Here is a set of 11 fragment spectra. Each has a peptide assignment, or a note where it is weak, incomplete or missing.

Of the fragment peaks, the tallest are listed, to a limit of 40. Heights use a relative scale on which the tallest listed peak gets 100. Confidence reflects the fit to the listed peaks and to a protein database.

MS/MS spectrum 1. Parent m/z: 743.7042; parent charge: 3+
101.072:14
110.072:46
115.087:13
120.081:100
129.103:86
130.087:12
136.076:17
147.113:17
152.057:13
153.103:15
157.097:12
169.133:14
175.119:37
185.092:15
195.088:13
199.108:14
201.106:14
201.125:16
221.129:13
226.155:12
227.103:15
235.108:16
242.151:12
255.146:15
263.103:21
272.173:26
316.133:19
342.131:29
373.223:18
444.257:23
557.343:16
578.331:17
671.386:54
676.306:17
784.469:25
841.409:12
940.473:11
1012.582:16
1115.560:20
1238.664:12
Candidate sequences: {"SPKS[Phospho]PVPMSPEDLINLATPR": "90%"}
Intensity explained: 40% | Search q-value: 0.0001
Labelled peaks:
101.072:14 (n/a)
110.072:46 (n/a)
115.087:13 (n/a)
120.081:100 (n/a)
129.103:86 (n/a)
130.087:12 (n/a)
136.076:17 (n/a)
147.113:17 (n/a)
152.057:13 (n/a)
153.103:15 (n/a)
157.097:12 (b3++)
169.133:14 (n/a)
175.119:37 (y1+)
185.092:15 (b2+)
195.088:13 (n/a)
199.108:14 (n/a)
201.106:14 (n/a)
201.125:16 (n/a)
221.129:13 (n/a)
226.155:12 (n/a)
227.103:15 (n/a)
235.108:16 (n/a)
242.151:12 (n/a)
255.146:15 (y2-NH3+)
263.103:21 (n/a)
272.173:26 (y2+)
316.133:19 (int PMS)
342.131:29 (int PED)
373.223:18 (y3+)
444.257:23 (y4+)
557.343:16 (y5+)
578.331:17 (b6-H3PO4+)
671.386:54 (y6+)
676.306:17 (b6+)
784.469:25 (y7+)
841.409:12 (n/a)
940.473:11 (n/a)
1012.582:16 (y9+)
1115.560:20 (n/a)
1238.664:12 (y11+)

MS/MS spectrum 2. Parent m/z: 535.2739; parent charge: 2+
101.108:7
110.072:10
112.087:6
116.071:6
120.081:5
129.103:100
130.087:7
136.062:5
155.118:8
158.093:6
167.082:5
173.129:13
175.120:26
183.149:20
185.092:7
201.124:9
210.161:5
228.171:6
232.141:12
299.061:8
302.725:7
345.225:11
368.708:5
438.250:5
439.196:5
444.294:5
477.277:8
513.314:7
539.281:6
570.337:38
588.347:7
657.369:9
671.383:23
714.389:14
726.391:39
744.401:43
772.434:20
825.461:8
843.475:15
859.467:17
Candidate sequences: {"KVSS[Phospho]TQALR": "75%", "KVSST[Phospho]QALR": "10%", "KVS[Phospho]STQALR": "10%"}
Labelled peaks under the best match:
101.108:7 (a1+)
110.072:10 (n/a)
112.087:6 (Imm-R-NH3)
116.071:6 (n/a)
120.081:5 (n/a)
129.103:100 (n/a)
130.087:7 (n/a)
136.062:5 (n/a)
155.118:8 (n/a)
158.093:6 (y1-NH3+)
167.082:5 (n/a)
173.129:13 (n/a)
175.120:26 (y1+)
183.149:20 (n/a)
185.092:7 (n/a)
201.124:9 (n/a)
210.161:5 (b2-H2O+)
228.171:6 (b2+)
232.141:12 (n/a)
299.061:8 (n/a)
302.725:7 (n/a)
345.225:11 (n/a)
368.708:5 (n/a)
438.250:5 (n/a)
439.196:5 (n/a)
444.294:5 (n/a)
477.277:8 (n/a)
513.314:7 (n/a)
539.281:6 (n/a)
570.337:38 (y5-H2O+)
588.347:7 (y5+)
657.369:9 (y6-H3PO4+)
671.383:23 (n/a)
714.389:14 (n/a)
726.391:39 (n/a)
744.401:43 (y7-H3PO4+)
772.434:20 (n/a)
825.461:8 (n/a)
843.475:15 (y8-H3PO4+)
859.467:17 (n/a)

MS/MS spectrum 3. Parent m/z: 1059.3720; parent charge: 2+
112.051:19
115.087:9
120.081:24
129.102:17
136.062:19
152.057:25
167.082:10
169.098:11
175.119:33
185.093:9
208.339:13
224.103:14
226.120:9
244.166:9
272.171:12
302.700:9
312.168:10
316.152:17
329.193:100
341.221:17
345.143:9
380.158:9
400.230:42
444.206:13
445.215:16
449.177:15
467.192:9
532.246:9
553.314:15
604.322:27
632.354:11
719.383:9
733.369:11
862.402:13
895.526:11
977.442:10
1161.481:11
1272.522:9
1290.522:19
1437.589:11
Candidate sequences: {"SS[Phospho]SGPSFES[Phospho]DDEEGFAPGR": "30%", "SSS[Phospho]GPSFES[Phospho]DDEEGFAPGR": "30%", "S[Phospho]SSGPSFES[Phospho]DDEEGFAPGR": "20%", "SSSGPS[Phospho]FES[Phospho]DDEEGFAPGR": "20%"}
Labelled peaks under the best match:
112.051:19 (n/a)
115.087:9 (n/a)
120.081:24 (Imm-F)
129.102:17 (n/a)
136.062:19 (n/a)
152.057:25 (n/a)
167.082:10 (int PS-H2O)
169.098:11 (int AP)
175.119:33 (y1+)
185.093:9 (int PS)
208.339:13 (n/a)
224.103:14 (n/a)
226.120:9 (int APG)
244.166:9 (n/a)
272.171:12 (n/a)
302.700:9 (n/a)
312.168:10 (y3-NH3+)
316.152:17 (n/a)
329.193:100 (y3+)
341.221:17 (n/a)
345.143:9 (n/a)
380.158:9 (n/a)
400.230:42 (y4+)
444.206:13 (n/a)
445.215:16 (n/a)
449.177:15 (n/a)
467.192:9 (n/a)
532.246:9 (n/a)
553.314:15 (n/a)
604.322:27 (y6+)
632.354:11 (n/a)
719.383:9 (n/a)
733.369:11 (y7+)
862.402:13 (y8+)
895.526:11 (n/a)
977.442:10 (y9+)
1161.481:11 (y11-H3PO4+)
1272.522:9 (n/a)
1290.522:19 (y12-H3PO4+)
1437.589:11 (y13-H3PO4+)

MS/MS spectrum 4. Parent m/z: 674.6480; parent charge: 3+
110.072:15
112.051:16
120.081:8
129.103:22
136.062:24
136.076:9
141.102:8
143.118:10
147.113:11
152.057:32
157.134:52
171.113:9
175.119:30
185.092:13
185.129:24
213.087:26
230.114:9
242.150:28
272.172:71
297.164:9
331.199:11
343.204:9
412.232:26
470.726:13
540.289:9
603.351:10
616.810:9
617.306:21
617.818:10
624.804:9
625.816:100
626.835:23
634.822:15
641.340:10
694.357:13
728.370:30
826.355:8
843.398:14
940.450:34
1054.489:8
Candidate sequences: {"AIGLTGNGSVNPDSTQAS[Phospho]PR": "99%"}
Intensity explained: 52%
Labelled peaks:
110.072:15 (n/a)
112.051:16 (n/a)
120.081:8 (n/a)
129.103:22 (n/a)
136.062:24 (n/a)
136.076:9 (n/a)
141.102:8 (n/a)
143.118:10 (int IG-CO)
147.113:11 (n/a)
152.057:32 (n/a)
157.134:52 (a2+)
171.113:9 (int IG)
175.119:30 (y1+)
185.092:13 (int PD-CO)
185.129:24 (b2+)
213.087:26 (int PD)
230.114:9 (int TQ)
242.150:28 (b3+)
272.172:71 (y2+)
297.164:9 (n/a)
331.199:11 (n/a)
343.204:9 (n/a)
412.232:26 (y4-H3PO4+)
470.726:13 (y9-H3PO4++)
540.289:9 (y5-H3PO4+)
603.351:10 (n/a)
616.810:9 (n/a)
617.306:21 (n/a)
617.818:10 (n/a)
624.804:9 (n/a)
625.816:100 (n/a)
626.835:23 (n/a)
634.822:15 (n/a)
641.340:10 (y6-H3PO4+)
694.357:13 (n/a)
728.370:30 (y7-H3PO4+)
826.355:8 (n/a)
843.398:14 (y8-H3PO4+)
940.450:34 (y9-H3PO4+)
1054.489:8 (y10-H3PO4+)

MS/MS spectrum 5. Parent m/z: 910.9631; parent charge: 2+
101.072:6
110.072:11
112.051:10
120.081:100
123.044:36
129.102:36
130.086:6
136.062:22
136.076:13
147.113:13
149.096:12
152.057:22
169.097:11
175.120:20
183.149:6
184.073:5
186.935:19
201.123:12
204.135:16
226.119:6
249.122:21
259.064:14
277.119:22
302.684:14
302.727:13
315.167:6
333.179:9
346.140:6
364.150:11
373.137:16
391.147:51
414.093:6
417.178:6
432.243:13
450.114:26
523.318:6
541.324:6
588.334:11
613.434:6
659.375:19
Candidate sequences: {"FESAATALEEIAGVVEGK": "90%"}
Intensity explained: 44% | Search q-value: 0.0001
Labelled peaks:
101.072:6 (n/a)
110.072:11 (n/a)
112.051:10 (n/a)
120.081:100 (Imm-F)
123.044:36 (n/a)
129.102:36 (y1-H2O+)
130.086:6 (y1-NH3+)
136.062:22 (n/a)
136.076:13 (n/a)
147.113:13 (y1+)
149.096:12 (n/a)
152.057:22 (n/a)
169.097:11 (n/a)
175.120:20 (n/a)
183.149:6 (n/a)
184.073:5 (n/a)
186.935:19 (n/a)
201.123:12 (n/a)
204.135:16 (y2+)
226.119:6 (n/a)
249.122:21 (a2+)
259.064:14 (n/a)
277.119:22 (b2+)
302.684:14 (n/a)
302.727:13 (n/a)
315.167:6 (y3-H2O+)
333.179:9 (y3+)
346.140:6 (b3-H2O+)
364.150:11 (b3+)
373.137:16 (n/a)
391.147:51 (n/a)
414.093:6 (n/a)
417.178:6 (b4-H2O+)
432.243:13 (y4+)
450.114:26 (n/a)
523.318:6 (n/a)
541.324:6 (n/a)
588.334:11 (y6+)
613.434:6 (n/a)
659.375:19 (y7+)

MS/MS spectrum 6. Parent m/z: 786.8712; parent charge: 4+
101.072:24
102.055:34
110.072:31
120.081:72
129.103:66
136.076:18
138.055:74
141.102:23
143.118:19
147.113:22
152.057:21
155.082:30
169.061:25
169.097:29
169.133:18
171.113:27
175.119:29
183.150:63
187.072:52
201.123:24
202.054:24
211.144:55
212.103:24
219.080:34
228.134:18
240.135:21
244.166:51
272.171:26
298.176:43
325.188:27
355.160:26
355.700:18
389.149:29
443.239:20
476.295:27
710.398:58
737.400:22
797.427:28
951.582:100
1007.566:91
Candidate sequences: {"[Acetyl]-SGEPLTKVDSAVQGLEAT[Phospho]S[Phospho]PPKESHIHK": "15%", "[Acetyl]-SGEPLTKVDSAVQGLEATS[Phospho]PPKES[Phospho]HIHK": "15%", "[Acetyl]-SGEPLTKVDS[Phospho]AVQGLEATS[Phospho]PPKESHIHK": "10%", "[Acetyl]-SGEPLT[Phospho]KVDSAVQGLEATS[Phospho]PPKESHIHK": "5%"}
Labelled peaks under the best match:
101.072:24 (Imm-Q)
102.055:34 (a1+)
110.072:31 (Imm-H)
120.081:72 (n/a)
129.103:66 (y1-H2O+)
136.076:18 (n/a)
138.055:74 (n/a)
141.102:23 (n/a)
143.118:19 (n/a)
147.113:22 (y1+)
152.057:21 (n/a)
155.082:30 (n/a)
169.061:25 (b2-H2O+)
169.097:29 (n/a)
169.133:18 (n/a)
171.113:27 (n/a)
175.119:29 (n/a)
183.150:63 (n/a)
187.072:52 (b2+)
201.123:24 (n/a)
202.054:24 (n/a)
211.144:55 (n/a)
212.103:24 (n/a)
219.080:34 (n/a)
228.134:18 (n/a)
240.135:21 (n/a)
244.166:51 (n/a)
272.171:26 (n/a)
298.176:43 (n/a)
325.188:27 (n/a)
355.160:26 (n/a)
355.700:18 (n/a)
389.149:29 (n/a)
443.239:20 (n/a)
476.295:27 (n/a)
710.398:58 (n/a)
737.400:22 (n/a)
797.427:28 (n/a)
951.582:100 (n/a)
1007.566:91 (n/a)

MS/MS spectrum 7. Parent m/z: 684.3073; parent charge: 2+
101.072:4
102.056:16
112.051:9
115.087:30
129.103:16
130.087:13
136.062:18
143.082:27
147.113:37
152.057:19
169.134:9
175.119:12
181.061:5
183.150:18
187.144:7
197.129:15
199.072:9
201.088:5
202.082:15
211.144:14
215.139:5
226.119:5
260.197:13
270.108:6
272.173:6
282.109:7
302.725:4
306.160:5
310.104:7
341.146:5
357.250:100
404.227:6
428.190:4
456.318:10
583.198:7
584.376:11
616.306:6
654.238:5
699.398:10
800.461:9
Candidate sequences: {"AAES[Phospho]ETDGAVPLK": "95%"}
Intensity explained: 66% | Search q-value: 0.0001
Labelled peaks:
101.072:4 (n/a)
102.056:16 (Imm-E)
112.051:9 (n/a)
115.087:30 (a2+)
129.103:16 (y1-H2O+)
130.087:13 (y1-NH3+)
136.062:18 (n/a)
143.082:27 (b2+)
147.113:37 (y1+)
152.057:19 (n/a)
169.134:9 (int VP-CO)
175.119:12 (n/a)
181.061:5 (n/a)
183.150:18 (int PL-CO)
187.144:7 (n/a)
197.129:15 (int VP)
199.072:9 (n/a)
201.088:5 (int AE)
202.082:15 (n/a)
211.144:14 (int PL)
215.139:5 (n/a)
226.119:5 (n/a)
260.197:13 (y2+)
270.108:6 (n/a)
272.173:6 (n/a)
282.109:7 (n/a)
302.725:4 (n/a)
306.160:5 (n/a)
310.104:7 (n/a)
341.146:5 (b4-H3PO4+)
357.250:100 (y3+)
404.227:6 (n/a)
428.190:4 (n/a)
456.318:10 (y4+)
583.198:7 (n/a)
584.376:11 (y6+)
616.306:6 (n/a)
654.238:5 (n/a)
699.398:10 (y7+)
800.461:9 (n/a)

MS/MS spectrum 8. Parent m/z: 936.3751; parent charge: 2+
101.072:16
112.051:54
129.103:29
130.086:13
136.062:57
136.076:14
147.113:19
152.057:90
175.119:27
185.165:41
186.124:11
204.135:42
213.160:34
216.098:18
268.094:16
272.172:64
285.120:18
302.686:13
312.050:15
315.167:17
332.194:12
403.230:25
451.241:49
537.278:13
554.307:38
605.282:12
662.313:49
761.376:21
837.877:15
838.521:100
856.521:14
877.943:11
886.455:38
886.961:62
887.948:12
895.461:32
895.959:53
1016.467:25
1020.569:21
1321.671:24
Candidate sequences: {"VLSQS[Phospho]YGS[Phospho]EVGSDAQGK": "65%", "VLS[Phospho]QSYGS[Phospho]EVGSDAQGK": "15%", "VLS[Phospho]QS[Phospho]YGSEVGSDAQGK": "10%"}
Labelled peaks under the best match:
101.072:16 (Imm-Q)
112.051:54 (n/a)
129.103:29 (y1-H2O+)
130.086:13 (y1-NH3+)
136.062:57 (n/a)
136.076:14 (Imm-Y)
147.113:19 (y1+)
152.057:90 (n/a)
175.119:27 (n/a)
185.165:41 (a2+)
186.124:11 (y2-H2O+)
204.135:42 (y2+)
213.160:34 (b2+)
216.098:18 (n/a)
268.094:16 (n/a)
272.172:64 (n/a)
285.120:18 (n/a)
302.686:13 (n/a)
312.050:15 (n/a)
315.167:17 (y3-NH3+)
332.194:12 (y3+)
403.230:25 (y4+)
451.241:49 (n/a)
537.278:13 (n/a)
554.307:38 (n/a)
605.282:12 (y6+)
662.313:49 (y7+)
761.376:21 (y8+)
837.877:15 (n/a)
838.521:100 (n/a)
856.521:14 (n/a)
877.943:11 (n/a)
886.455:38 (n/a)
886.961:62 (n/a)
887.948:12 (n/a)
895.461:32 (n/a)
895.959:53 (n/a)
1016.467:25 (y11-H3PO4+)
1020.569:21 (n/a)
1321.671:24 (n/a)

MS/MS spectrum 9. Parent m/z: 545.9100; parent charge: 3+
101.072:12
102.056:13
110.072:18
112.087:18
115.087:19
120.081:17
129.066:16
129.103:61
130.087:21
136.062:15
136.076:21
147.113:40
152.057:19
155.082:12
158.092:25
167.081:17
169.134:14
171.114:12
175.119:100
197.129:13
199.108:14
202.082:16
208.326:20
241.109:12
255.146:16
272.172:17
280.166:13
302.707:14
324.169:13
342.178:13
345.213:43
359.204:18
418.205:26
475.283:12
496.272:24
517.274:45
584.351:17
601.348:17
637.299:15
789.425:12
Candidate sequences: {"KSSAS[Phospho]S[Phospho]LNAIVAGDR": "15%", "KSS[Phospho]ASS[Phospho]LNAIVAGDR": "15%", "KSS[Phospho]AS[Phospho]SLNAIVAGDR": "10%", "KS[Phospho]SASS[Phospho]LNAIVAGDR": "10%"}
Labelled peaks under the best match:
101.072:12 (n/a)
102.056:13 (n/a)
110.072:18 (n/a)
112.087:18 (Imm-R-NH3)
115.087:19 (n/a)
120.081:17 (n/a)
129.066:16 (n/a)
129.103:61 (n/a)
130.087:21 (n/a)
136.062:15 (n/a)
136.076:21 (n/a)
147.113:40 (n/a)
152.057:19 (n/a)
155.082:12 (n/a)
158.092:25 (y1-NH3+)
167.081:17 (n/a)
169.134:14 (n/a)
171.114:12 (n/a)
175.119:100 (y1+)
197.129:13 (n/a)
199.108:14 (b2-NH3+)
202.082:16 (n/a)
208.326:20 (n/a)
241.109:12 (n/a)
255.146:16 (n/a)
272.172:17 (n/a)
280.166:13 (n/a)
302.707:14 (n/a)
324.169:13 (n/a)
342.178:13 (n/a)
345.213:43 (n/a)
359.204:18 (n/a)
418.205:26 (y4+)
475.283:12 (n/a)
496.272:24 (n/a)
517.274:45 (y5+)
584.351:17 (n/a)
601.348:17 (n/a)
637.299:15 (n/a)
789.425:12 (n/a)

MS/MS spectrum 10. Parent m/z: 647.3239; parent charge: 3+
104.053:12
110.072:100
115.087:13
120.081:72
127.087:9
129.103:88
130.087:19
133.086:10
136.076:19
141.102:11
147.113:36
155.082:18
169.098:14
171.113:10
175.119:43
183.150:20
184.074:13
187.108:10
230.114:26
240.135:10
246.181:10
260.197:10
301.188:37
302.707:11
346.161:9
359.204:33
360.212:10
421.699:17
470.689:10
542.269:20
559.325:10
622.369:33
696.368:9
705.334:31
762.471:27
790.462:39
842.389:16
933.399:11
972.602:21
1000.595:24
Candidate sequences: {"RPLPSAPAPLHYNS[Phospho]PSR": "98%"}
Intensity explained: 48%
Labelled peaks:
104.053:12 (n/a)
110.072:100 (Imm-H)
115.087:13 (n/a)
120.081:72 (n/a)
127.087:9 (n/a)
129.103:88 (n/a)
130.087:19 (n/a)
133.086:10 (n/a)
136.076:19 (Imm-Y)
141.102:11 (int AP-CO)
147.113:36 (n/a)
155.082:18 (n/a)
169.098:14 (int AP)
171.113:10 (n/a)
175.119:43 (y1+)
183.150:20 (n/a)
184.074:13 (n/a)
187.108:10 (n/a)
230.114:26 (n/a)
240.135:10 (int APA)
246.181:10 (n/a)
260.197:10 (n/a)
301.188:37 (n/a)
302.707:11 (n/a)
346.161:9 (n/a)
359.204:33 (y3+)
360.212:10 (b7++)
421.699:17 (y7-H3PO4++)
470.689:10 (y7++)
542.269:20 (y5-H3PO4+)
559.325:10 (n/a)
622.369:33 (b6+)
696.368:9 (n/a)
705.334:31 (y6-H3PO4+)
762.471:27 (n/a)
790.462:39 (b8+)
842.389:16 (y7-H3PO4+)
933.399:11 (n/a)
972.602:21 (a10+)
1000.595:24 (b10+)

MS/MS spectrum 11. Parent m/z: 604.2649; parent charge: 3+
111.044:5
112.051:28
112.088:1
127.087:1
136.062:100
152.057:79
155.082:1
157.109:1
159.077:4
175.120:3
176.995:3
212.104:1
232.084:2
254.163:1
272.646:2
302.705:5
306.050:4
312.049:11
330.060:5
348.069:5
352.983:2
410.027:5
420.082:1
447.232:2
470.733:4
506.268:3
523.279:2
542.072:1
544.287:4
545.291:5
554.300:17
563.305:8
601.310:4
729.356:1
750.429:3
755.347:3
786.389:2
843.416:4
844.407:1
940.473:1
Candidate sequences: {"RQSSSSGT[Phospho]PGGGAGPGASGR": "65%", "RQSSSS[Phospho]GTPGGGAGPGASGR": "5%", "RQSSS[Phospho]SGTPGGGAGPGASGR": "5%", "RQS[Phospho]SSSGTPGGGAGPGASGR": "5%"}
Labelled peaks under the best match:
111.044:5 (n/a)
112.051:28 (n/a)
112.088:1 (Imm-R-NH3)
127.087:1 (n/a)
136.062:100 (n/a)
152.057:79 (n/a)
155.082:1 (n/a)
157.109:1 (y1-H2O+)
159.077:4 (n/a)
175.120:3 (y1+)
176.995:3 (n/a)
212.104:1 (n/a)
232.084:2 (n/a)
254.163:1 (n/a)
272.646:2 (y6++)
302.705:5 (n/a)
306.050:4 (n/a)
312.049:11 (n/a)
330.060:5 (n/a)
348.069:5 (n/a)
352.983:2 (n/a)
410.027:5 (n/a)
420.082:1 (n/a)
447.232:2 (y5+)
470.733:4 (y12++)
506.268:3 (n/a)
523.279:2 (n/a)
542.072:1 (n/a)
544.287:4 (y6+)
545.291:5 (n/a)
554.300:17 (n/a)
563.305:8 (n/a)
601.310:4 (y7+)
729.356:1 (y9+)
750.429:3 (n/a)
755.347:3 (n/a)
786.389:2 (y10+)
843.416:4 (y11+)
844.407:1 (n/a)
940.473:1 (y12+)

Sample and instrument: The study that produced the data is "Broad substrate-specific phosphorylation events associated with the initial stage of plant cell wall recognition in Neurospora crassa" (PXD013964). The sample derives from Neurospora crassa. Enzymatic digestion was performed using trypsin. Analysis was carried out on Q Exactive.